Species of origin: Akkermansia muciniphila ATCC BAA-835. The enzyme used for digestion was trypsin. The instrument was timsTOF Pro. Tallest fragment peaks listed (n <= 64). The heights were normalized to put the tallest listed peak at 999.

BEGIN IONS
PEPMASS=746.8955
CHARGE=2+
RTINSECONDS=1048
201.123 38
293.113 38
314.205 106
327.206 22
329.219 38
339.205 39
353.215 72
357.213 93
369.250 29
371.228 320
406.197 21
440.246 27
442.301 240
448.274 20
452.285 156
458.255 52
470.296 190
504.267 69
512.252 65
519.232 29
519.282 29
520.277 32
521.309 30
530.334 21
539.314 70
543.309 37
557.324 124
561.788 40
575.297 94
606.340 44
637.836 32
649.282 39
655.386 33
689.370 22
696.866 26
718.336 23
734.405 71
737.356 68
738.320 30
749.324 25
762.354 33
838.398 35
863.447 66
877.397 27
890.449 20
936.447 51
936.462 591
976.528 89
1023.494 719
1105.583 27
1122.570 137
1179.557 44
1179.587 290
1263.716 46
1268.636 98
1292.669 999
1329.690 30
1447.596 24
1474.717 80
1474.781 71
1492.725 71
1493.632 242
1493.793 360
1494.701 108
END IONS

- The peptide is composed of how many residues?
  The peptide has 14 residues.

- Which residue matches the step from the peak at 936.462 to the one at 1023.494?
  Gap: 87.032 | Match: serine (S) | Residue mass: 87.032

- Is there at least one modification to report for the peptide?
  None to report.

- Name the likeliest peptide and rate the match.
  TVLGVSPTYAELDK (99%)

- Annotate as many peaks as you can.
  b2	201.12
b3	314.21
b4-H2O	353.22
y3-H2O	357.21
int(VLGV)	369.25
b4	371.23
a5	442.30
b5-H2O	452.29
b5	470.30
y4	504.27
y9(2+)	512.25
b6-H2O	539.31
b6	557.32
y10(2+)	561.79
y5	575.30
y12-H2O(2+)	637.84
y8	936.46
y9	1023.49
y10	1122.57
y11	1179.59
y12	1292.67

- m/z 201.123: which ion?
  m/z 201.123, ion b2, the first 2 residues (TV), charge 1+.